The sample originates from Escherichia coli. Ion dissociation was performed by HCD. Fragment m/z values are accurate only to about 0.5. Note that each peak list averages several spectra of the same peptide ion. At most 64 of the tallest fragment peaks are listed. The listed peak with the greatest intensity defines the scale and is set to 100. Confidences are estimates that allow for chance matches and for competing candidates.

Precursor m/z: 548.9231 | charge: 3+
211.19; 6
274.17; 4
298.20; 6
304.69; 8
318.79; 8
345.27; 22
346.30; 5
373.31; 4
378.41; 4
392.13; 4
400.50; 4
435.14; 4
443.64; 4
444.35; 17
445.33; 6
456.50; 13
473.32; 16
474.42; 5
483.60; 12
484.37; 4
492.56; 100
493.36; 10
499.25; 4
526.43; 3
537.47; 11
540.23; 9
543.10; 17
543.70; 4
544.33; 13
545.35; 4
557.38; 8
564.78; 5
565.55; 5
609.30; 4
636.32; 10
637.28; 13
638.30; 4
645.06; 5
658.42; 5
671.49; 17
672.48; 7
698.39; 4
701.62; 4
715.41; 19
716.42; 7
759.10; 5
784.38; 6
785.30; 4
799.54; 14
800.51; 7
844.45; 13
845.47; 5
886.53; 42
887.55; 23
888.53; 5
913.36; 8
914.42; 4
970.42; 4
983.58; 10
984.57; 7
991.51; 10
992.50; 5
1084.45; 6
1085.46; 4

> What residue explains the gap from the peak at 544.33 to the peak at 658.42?
Observed 114.09, residue mass 114.04, matched to asparagine (N).

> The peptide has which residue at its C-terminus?
The residue is arginine (R).

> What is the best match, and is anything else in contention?
QDLC[+57.0215]HFEGNAQGIR [0.99]

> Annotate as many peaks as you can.
345.27 -> y3+; 473.32 -> y4+; 474.42 -> y4+ iso1; 499.25 -> b4-H2O+; 543.10 -> p-H2O+++; 544.33 -> y5+; 545.35 -> y5+ iso1; 564.78 -> y10++; 637.28 -> b5-NH3+; 638.30 -> b5-NH3+ iso1; 645.06 -> y11++; 658.42 -> y6+; 698.39 -> y7-NH3+; 715.41 -> y7+; 716.42 -> y7+ iso1; 759.10 -> y13++; 784.38 -> b6-NH3+; 785.30 -> b6-NH3+ iso1; 844.45 -> y8+; 845.47 -> y8+ iso1; 913.36 -> b7-NH3+; 914.42 -> b7-NH3+ iso1; 970.42 -> b8-NH3+; 991.51 -> y9+; 992.50 -> y9+ iso1; 1084.45 -> b9-NH3+; 1085.46 -> b9-NH3+ iso1

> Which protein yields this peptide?
Deoxyguanosinetriphosphate triphosphohydrolase (dgt, P15723), residues 178 to 191.

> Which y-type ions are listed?
y3, y4, y5, y6, y7, y8, y9, y10, y11 and y13.

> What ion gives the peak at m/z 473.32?
The ion at m/z 473.32 is y4+, corresponding to the last 4 residues (QGIR), charge 1+.